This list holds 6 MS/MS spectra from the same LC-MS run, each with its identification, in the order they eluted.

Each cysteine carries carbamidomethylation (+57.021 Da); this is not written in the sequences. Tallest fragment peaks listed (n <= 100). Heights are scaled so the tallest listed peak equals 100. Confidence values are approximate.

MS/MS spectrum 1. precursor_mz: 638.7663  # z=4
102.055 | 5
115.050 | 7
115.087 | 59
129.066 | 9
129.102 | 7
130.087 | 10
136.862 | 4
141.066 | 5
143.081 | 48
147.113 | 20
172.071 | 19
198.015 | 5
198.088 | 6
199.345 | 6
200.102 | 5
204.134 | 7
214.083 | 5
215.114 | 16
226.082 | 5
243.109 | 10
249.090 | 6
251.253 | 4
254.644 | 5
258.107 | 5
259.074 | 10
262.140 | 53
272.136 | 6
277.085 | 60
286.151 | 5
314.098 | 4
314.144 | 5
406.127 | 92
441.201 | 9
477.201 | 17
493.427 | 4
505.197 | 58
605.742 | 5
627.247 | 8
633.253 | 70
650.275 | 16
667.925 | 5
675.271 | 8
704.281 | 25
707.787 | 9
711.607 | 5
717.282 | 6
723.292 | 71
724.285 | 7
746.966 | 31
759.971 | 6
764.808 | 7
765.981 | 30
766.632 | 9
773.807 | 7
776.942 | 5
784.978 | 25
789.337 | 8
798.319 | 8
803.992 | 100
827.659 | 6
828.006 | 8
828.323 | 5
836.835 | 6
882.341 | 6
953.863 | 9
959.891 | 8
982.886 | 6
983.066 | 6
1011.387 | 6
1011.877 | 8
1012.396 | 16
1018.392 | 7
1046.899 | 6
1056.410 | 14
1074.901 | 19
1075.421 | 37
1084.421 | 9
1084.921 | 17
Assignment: AAGGGAGSSEDDAQSRRDEQDDDDK
Match probability: 0.90
Molecular formula: C95H150N34O49 | Calculated monoisotopic mass: 2551.0291 Da | From protein: Golgi phosphoprotein 3 (GOLPH3, Q9H4A6) | Residues the ladder does not order: S9-D12, A13-D23
Peak assignments: 102.06 [E immonium]; 115.05 [int GG]; 115.09 [a2]; 129.07 [int AG]; 129.10 [y1-H2O]; 130.09 [y1-NH3]; 143.08 [b2]; 147.11 [y1]; 172.07 [int GGG]; 200.10 [b3]; 243.11 [int AGGG]; 258.11 [int EQ]; 262.14 [y2]; 272.14 [int RD]; 286.15 [a5]; 314.14 [b5]; 675.27 [y17³⁺]; 704.28 [y18³⁺]; 717.28 [y6-H2O]; 723.29 [y19³⁺]; 746.97 [y20³⁺]; 765.98 [y21³⁺]; 784.98 [y22³⁺]; 789.34 [y13²⁺]; 803.99 [y23³⁺]; 827.66 [y24³⁺]; 959.89 [y16-H2O²⁺]; 1012.40 [y17²⁺]; 1046.90 [y18-H2O²⁺]; 1075.42 [y19-H2O²⁺]; 1084.42 [y19²⁺]; 1084.92 [y19²⁺ M+1]

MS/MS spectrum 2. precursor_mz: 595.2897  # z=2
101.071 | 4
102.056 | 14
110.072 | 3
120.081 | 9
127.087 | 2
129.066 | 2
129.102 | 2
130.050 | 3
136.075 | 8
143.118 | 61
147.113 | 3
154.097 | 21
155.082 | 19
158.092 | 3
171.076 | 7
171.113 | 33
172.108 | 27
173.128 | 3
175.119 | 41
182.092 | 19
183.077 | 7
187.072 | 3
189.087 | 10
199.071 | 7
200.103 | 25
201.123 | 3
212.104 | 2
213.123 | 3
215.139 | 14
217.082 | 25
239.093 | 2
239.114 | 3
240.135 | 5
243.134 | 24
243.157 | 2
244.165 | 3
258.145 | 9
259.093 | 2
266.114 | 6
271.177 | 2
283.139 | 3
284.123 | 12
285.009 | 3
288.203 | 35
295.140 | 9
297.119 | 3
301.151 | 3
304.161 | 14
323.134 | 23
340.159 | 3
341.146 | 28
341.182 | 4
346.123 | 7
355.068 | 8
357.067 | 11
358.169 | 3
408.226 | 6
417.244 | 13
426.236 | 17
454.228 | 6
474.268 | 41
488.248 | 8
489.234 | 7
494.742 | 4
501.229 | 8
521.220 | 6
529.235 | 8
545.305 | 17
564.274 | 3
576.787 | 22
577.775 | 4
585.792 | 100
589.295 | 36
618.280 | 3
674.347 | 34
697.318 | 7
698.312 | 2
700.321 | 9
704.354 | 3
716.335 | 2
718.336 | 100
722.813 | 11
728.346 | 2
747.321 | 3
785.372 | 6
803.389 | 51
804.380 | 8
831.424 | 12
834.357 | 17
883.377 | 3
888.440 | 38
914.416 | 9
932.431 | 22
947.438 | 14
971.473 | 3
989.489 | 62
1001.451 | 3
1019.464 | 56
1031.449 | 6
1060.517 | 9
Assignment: QATGIEDGELR as its M+1 isotope
Match probability: 0.90
Molecular formula: C48H81N15O20 | Calculated monoisotopic mass: 1187.5782 Da | From protein: Cullin-4B (CUL4B, Q13620) | Residues the ladder does not order: none
Peak assignments: 101.07 [a1]; 102.06 [E immonium]; 143.12 [int GI-CO]; 158.09 [y1-NH3]; 171.11 [int GI]; 172.11 [a2]; 175.12 [y1]; 182.09 [b2-H2O]; 183.08 [b2-NH3]; 187.07 [int GE]; 200.10 [b2]; 215.14 [int IE-CO]; 243.13 [int IE]; 271.18 [y2-NH3]; 283.14 [b3-H2O]; 284.12 [b3-NH3]; 288.20 [y2]; 301.15 [b3]; 340.16 [b4-H2O]; 341.15 [b4-NH3]; 358.17 [b4]; 417.24 [y3]; 454.23 [b5-NH3]; 474.27 [y4]; 585.79 [precursor-H2O²⁺]; 589.30 [y5]; 697.32 [b7-H2O]; 700.32 [y6-H2O]; 718.34 [y6]; 831.42 [y7]; 883.38 [b9-H2O]; 888.44 [y8]; 971.47 [y9-H2O]; 989.49 [y9]; 1060.52 [y10]

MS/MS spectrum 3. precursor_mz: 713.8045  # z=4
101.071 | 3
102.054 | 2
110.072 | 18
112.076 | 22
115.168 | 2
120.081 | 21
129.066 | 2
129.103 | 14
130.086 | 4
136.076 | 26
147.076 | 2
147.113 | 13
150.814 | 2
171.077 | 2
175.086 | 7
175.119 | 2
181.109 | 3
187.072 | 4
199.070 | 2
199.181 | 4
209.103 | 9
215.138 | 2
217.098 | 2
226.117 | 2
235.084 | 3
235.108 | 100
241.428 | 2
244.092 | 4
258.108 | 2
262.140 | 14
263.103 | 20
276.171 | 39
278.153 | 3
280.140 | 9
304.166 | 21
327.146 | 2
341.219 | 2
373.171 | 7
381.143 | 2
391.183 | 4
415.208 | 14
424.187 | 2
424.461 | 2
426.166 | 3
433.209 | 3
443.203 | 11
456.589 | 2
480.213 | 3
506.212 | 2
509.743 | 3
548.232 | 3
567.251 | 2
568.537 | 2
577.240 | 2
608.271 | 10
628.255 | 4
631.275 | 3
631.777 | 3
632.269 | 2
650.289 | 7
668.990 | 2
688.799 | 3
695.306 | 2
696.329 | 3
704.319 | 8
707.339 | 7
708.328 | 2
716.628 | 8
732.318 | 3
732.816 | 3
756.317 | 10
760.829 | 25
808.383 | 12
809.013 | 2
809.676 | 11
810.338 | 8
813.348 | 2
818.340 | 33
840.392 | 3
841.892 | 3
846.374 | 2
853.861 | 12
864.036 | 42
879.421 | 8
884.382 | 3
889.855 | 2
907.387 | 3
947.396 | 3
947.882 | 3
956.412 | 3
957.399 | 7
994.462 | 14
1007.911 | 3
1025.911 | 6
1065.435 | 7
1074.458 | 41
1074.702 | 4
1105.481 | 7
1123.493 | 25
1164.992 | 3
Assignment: DFYAAHPSADAAN[Deamidated]GSNEDRGEVADEDK
Match probability: 0.99
Molecular formula: C117H170N34O50 | Calculated monoisotopic mass: 2851.1805 Da | From protein: Polycomb complex protein BMI-1 (BMI1, P35226) | Residues the ladder does not order: D1-F2, A4-H6, S8-A11, R19-V22
Peak assignments: 102.05 [E immonium]; 110.07 [H immonium]; 120.08 [F immonium]; 129.10 [y1-H2O]; 130.09 [y1-NH3]; 136.08 [Y immonium]; 147.11 [y1]; 181.11 [int AH-CO]; 187.07 [int AD]; 209.10 [int AH]; 235.11 [a2]; 244.09 [int NE]; 258.11 [int ADA]; 262.14 [y2]; 263.10 [b2]; 280.14 [int AAH]; 373.17 [y3-H2O]; 391.18 [y3]; 426.17 [b3]; 443.20 [int YAAH]; 506.21 [y4]; 509.74 [y9²⁺]; 567.25 [y10²⁺]; 577.24 [y5]; 631.78 [y11²⁺]; 688.80 [y12²⁺]; 716.63 [y21³⁺]; 732.32 [y13²⁺]; 732.82 [y13²⁺ M+1]; 760.83 [y14²⁺]; 809.68 [y24³⁺]; 818.34 [y15²⁺]; 853.86 [y16²⁺]; 864.04 [y25³⁺]; 1025.91 [y20²⁺]; 1065.44 [y21-H2O²⁺]; 1074.46 [y21²⁺]; 1164.99 [b23-H2O²⁺]

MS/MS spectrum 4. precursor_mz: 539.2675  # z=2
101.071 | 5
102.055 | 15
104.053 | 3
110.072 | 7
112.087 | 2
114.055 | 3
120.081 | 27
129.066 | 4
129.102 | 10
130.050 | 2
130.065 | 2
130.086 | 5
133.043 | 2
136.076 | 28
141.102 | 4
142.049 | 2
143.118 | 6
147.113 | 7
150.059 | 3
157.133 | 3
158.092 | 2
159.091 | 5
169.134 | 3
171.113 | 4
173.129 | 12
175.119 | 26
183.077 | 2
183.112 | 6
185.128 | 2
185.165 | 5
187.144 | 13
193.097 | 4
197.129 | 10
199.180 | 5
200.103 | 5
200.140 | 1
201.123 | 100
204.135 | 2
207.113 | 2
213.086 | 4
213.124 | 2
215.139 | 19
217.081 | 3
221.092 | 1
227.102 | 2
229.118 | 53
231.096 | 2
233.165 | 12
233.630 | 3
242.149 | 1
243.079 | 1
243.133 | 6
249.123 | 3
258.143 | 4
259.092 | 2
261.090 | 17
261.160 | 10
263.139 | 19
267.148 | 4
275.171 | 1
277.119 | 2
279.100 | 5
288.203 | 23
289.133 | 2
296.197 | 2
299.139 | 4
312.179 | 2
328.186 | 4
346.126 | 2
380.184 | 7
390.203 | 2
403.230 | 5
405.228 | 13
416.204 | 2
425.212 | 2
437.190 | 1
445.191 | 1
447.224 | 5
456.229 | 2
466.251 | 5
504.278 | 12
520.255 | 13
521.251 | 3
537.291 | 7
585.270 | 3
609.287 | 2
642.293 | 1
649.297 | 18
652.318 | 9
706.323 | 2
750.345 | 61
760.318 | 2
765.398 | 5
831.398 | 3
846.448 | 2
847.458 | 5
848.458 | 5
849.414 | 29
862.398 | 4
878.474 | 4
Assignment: N[Deamidated]LVTEDVMR
Match probability: 0.99
Molecular formula: C44H76N12O17S | Calculated monoisotopic mass: 1076.5172 Da | From protein: Glucose-6-phosphate isomerase (GPI, P06744) | Residues the ladder does not order: N1-L2, V7-M8
Peak assignments: 102.06 [E immonium]; 104.05 [M immonium]; 112.09 [R-NH3 immonium]; 158.09 [y1-NH3]; 175.12 [y1]; 201.12 [a2]; 213.09 [int TE-H2O]; 229.12 [b2]; 231.10 [int TE]; 289.13 [y2-NH3]; 328.19 [b3]; 346.13 [int TED]; 405.23 [y3]; 416.20 [y7-H2O²⁺]; 425.21 [y7²⁺]; 445.19 [int VTED]; 520.26 [y4]; 649.30 [y5]; 750.35 [y6]; 831.40 [y7-H2O]; 849.41 [y7]

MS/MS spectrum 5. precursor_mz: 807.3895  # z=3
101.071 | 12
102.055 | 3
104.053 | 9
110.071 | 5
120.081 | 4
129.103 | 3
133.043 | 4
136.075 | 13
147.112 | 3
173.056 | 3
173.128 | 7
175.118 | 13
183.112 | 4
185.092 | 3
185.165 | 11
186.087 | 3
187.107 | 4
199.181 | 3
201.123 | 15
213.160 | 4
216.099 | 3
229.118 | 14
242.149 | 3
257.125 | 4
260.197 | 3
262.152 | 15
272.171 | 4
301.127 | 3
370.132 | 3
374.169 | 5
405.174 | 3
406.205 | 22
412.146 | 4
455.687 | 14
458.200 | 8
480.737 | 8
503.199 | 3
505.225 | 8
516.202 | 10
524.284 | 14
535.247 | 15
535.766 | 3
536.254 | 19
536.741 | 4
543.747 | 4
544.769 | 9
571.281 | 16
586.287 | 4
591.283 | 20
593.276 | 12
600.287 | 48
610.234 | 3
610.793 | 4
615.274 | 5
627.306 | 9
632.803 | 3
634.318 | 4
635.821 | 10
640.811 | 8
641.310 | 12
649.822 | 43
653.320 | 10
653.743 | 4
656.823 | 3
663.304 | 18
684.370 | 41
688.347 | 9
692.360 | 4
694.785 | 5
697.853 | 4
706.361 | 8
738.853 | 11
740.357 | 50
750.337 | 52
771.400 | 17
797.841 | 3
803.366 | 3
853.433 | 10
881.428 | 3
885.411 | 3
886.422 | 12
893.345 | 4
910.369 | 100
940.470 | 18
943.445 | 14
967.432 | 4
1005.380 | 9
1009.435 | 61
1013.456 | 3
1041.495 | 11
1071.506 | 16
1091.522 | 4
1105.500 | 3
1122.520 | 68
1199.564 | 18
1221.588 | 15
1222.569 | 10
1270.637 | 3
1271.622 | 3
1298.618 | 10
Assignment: GERDILSN[Deamidated]GQQVLVCSQEGSSR
Match probability: 0.99
Molecular formula: C96H162N32O39S | Calculated monoisotopic mass: 2419.1398 Da | From protein: ATP-dependent (S)-NAD(P)H-hydrate dehydratase (NAXD, Q8IW45) | Residues the ladder does not order: G1-D4, G19-S20
Peak assignments: 101.07 [Q immonium]; 102.06 [E immonium]; 133.04 [C(cam) immonium]; 173.06 [int N[Deamidated]G]; 173.13 [int LS-CO]; 175.12 [y1]; 183.11 [int LS-H2O]; 185.17 [int VL-CO]; 186.09 [int GQ]; 201.12 [int LS]; 213.16 [int VL]; 216.10 [int SQ]; 229.12 [int DI]; 257.13 [int QQ]; 262.15 [y2]; 406.21 [y4]; 455.69 [y8²⁺]; 458.20 [b4]; 505.23 [y9²⁺]; 535.25 [y5]; 536.25 [b10²⁺]; 571.28 [b5]; 591.28 [b11-H2O²⁺]; 600.29 [b11²⁺]; 640.81 [b12-H2O²⁺]; 641.31 [b12-NH3²⁺]; 649.82 [b12²⁺]; 663.30 [y6]; 684.37 [b6]; 697.85 [b13-NH3²⁺]; 706.36 [b13²⁺]; 750.34 [y7]; 771.40 [b7]; 886.42 [b8]; 893.35 [y8-NH3]; 910.37 [y8]; 943.45 [b9]; 1009.44 [y9]; 1071.51 [b10]; 1105.50 [y10-NH3]; 1122.52 [y10]; 1199.56 [b11]; 1221.59 [y11]; 1270.64 [a12]; 1298.62 [b12]

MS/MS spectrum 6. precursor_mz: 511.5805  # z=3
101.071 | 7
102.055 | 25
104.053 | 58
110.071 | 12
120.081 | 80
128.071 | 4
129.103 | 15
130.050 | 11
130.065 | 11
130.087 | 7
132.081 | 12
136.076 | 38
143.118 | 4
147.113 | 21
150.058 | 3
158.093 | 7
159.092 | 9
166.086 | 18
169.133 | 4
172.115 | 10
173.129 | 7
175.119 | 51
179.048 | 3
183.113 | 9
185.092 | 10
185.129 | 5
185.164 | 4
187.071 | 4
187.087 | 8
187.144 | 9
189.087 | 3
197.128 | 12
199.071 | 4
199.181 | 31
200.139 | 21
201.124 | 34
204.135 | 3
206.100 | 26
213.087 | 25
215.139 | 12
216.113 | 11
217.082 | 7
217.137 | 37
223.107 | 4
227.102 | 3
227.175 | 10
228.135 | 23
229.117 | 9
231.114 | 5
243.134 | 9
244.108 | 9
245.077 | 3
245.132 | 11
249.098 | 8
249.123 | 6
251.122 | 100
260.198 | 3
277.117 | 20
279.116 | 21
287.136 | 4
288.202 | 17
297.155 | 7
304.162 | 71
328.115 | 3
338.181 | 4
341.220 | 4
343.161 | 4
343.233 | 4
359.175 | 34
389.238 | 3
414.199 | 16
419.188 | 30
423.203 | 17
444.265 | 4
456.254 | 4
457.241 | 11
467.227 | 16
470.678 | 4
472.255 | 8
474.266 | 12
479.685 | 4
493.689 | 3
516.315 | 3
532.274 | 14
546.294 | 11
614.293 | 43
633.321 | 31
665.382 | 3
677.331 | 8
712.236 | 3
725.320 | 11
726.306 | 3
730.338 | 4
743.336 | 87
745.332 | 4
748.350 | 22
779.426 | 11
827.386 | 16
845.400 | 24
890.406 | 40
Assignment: MINLSEPDTIDER
Match probability: 0.99
Molecular formula: C63H105N17O25S | Calculated monoisotopic mass: 1531.7188 Da | From protein: Plastin-1 (PLS1, Q14651) | Residues the ladder does not order: M1-I2, S5-E6
Peak assignments: 102.06 [E immonium]; 104.05 [M immonium]; 158.09 [y1-NH3]; 175.12 [y1]; 217.14 [a2]; 245.13 [b2]; 287.14 [y2-NH3]; 304.16 [y2]; 341.22 [int INL]; 359.18 [b3]; 414.20 [y7-H2O²⁺]; 419.19 [y3]; 423.20 [y7²⁺]; 444.27 [a4]; 472.26 [b4]; 532.27 [y4]; 633.32 [y5]; 730.34 [y6-H2O]; 748.35 [y6]; 827.39 [y7-H2O]; 845.40 [y7]

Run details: Sampled organism(s): Homo sapiens. Sample details: material: colorectal tissue, microdissected cells (FFPE); clinical group: cancer. The proteins had been digested by trypsin. The data were collected using HCD fragmentation.